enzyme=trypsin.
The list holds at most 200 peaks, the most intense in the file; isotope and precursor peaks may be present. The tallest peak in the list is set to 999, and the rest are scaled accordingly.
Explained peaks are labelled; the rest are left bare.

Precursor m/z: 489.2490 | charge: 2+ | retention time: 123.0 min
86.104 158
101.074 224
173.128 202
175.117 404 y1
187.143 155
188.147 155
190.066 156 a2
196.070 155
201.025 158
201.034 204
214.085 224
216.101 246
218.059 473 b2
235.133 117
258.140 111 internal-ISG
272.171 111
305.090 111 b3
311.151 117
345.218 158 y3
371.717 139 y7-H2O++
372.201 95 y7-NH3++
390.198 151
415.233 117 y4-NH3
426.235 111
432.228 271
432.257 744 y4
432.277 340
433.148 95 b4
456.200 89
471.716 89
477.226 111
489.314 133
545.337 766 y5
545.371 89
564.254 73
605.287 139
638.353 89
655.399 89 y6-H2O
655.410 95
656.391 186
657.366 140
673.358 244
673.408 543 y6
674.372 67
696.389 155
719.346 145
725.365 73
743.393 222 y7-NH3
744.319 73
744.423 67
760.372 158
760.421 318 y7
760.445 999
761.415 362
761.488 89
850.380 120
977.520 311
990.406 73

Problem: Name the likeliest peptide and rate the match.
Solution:
1. GC[+57.0215]SQISGIR: 0.99

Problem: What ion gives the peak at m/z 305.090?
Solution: The peak at m/z 305.090 is b3: the first 3 residues (GCS), charge 1+.

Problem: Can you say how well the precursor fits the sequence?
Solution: theoretical_mz=489.2453; error=+7.6 ppm.